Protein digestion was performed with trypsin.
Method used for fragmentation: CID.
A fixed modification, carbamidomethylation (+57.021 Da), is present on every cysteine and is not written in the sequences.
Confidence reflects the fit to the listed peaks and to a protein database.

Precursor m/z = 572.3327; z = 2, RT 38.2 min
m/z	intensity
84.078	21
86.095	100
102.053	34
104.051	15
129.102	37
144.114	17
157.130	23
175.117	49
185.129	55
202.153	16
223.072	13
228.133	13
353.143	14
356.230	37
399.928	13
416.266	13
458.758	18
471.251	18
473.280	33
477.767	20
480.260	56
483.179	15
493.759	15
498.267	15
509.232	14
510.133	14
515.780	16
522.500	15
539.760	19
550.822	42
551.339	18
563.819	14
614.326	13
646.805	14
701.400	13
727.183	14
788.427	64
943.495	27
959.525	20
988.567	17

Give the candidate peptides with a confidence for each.
IAK[+43.0058]SEVGGALR 0.90

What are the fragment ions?
86.095 (imm L/I), 175.117 (y1), 185.129 (b2), 356.230 (b3), 416.266 (y4), 473.280 (y5), 480.260 (y9(2+)), 515.780 (y10(2+)), 563.819 (precursor-NH3(2+)), 701.400 (y7), 788.427 (y8), 959.525 (y9)

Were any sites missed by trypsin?
No missed sites.

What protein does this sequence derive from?
UPF0212 protein HFX_1622 (HFX_1622, I3R518), residues 91 to 101.